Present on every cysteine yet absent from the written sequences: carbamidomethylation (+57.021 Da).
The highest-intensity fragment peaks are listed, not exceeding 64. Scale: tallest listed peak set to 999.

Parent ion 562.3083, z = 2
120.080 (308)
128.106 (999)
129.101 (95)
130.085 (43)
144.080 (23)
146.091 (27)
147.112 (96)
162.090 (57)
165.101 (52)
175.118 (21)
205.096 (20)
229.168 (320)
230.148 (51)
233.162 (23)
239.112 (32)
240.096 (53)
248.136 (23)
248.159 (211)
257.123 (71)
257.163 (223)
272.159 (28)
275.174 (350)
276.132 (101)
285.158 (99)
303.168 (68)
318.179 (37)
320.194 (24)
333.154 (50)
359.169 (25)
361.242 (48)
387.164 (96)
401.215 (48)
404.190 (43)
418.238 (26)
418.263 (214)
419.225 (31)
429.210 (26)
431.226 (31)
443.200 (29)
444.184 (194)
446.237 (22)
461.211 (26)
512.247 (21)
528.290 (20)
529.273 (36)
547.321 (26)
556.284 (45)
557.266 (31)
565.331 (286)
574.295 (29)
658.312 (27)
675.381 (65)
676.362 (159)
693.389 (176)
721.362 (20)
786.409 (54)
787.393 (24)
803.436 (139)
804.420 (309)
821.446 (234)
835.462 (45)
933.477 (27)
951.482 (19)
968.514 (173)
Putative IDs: {"(+42.01)-LFQQFGLTK": "confident, 99%"}
Modifications: acetylation on the N-terminus
Molecular formula: C54H82N12O14
Explained intensity: 74%
Bonds covered: 8 of 8
Protein match: Protein disulfide-isomerase A2 (PDIA2, Q13087)
Protein's organism: Homo sapiens
Order not shown by the fragments: none
Ions assigned:
imm(F)	120.080
a(1)	128.106
y(1)-H2O	129.101
y(1)-NH3	130.085
y(1)	147.112
FG internal	205.096
y(2)-H2O	230.148
FQ-CO internal	248.136
y(2)	248.159
QQ internal	257.123
GLT internal	272.159
a(2)	275.174
FQ internal	276.132
b(2)-H2O	285.158
b(2)	303.168
FGL internal	318.179
QFG internal	333.154
y(3)	361.242
FQQ internal	404.190
y(4)	418.263
FGLT internal	419.225
b(3)	431.226
QFGL internal	446.237
QQFG internal	461.211
y(5)-H2O	547.321
y(5)	565.331
y(6)-H2O	675.381
y(6)-NH3	676.362
y(6)	693.389
y(7)-H2O	803.436
y(7)-NH3	804.420
y(7)	821.446
y(8)-NH3	951.482
y(8)	968.514

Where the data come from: In terms of species, the sample is from Homo sapiens. The sample: clinical group: histologically normal; time: adult; material: pancreas; extract: SDS-PAGE gel protein fractionation; method: gel fractionation, LTQ Orbitrap Elite; fraction: 12. The protease used was trypsin. Fragmentation was carried out by HCD.